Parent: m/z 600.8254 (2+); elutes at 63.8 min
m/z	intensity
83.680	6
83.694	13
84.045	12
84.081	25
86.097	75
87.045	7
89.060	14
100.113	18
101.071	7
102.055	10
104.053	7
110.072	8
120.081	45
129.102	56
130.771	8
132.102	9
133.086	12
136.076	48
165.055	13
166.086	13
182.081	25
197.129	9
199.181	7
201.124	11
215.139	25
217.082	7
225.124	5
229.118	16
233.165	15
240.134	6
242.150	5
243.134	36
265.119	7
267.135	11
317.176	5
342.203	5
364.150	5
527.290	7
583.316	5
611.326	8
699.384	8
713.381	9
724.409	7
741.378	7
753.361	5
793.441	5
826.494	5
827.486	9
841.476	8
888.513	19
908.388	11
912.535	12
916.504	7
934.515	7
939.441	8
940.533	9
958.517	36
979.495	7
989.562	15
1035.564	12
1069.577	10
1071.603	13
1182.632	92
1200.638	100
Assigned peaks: immonium E-H2O = 84.05 | immonium K-NH3 = 84.08 | immonium L/I = 86.10 | a1 = 102.06 | immonium M = 104.05 | immonium F = 120.08 | immonium Y = 136.08 | y1 = 166.09 | a2 = 215.14 | b2-H2O = 225.12 | b2 = 243.13 | y2 = 267.14 | y5 = 699.38 | y6 = 827.49 | b7-H2O = 916.50 | b7 = 934.52 | y7 = 958.52 | b8 = 1035.56 | y8 = 1071.60 | precursor = 1200.64
Sequence: ELMKRIYTF
ID confidence: 0.99
Molecular formula: C56H89N13O14S; Mass error: -0.8 ppm; Explained intensity: 48%; Bonds covered: 6 of 8; Residues whose order the peaks leave open: R5-Y7

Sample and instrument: Origin (species): Homo sapiens. The sample: material: lung tumor tissue; clinical group: non-small cell lung carcinoma; extract: MHC class I immunoprecipitation (W6/32), eluted peptides. Sample preparation did not include digestion with a protease. The spectra were recorded on orbitrap.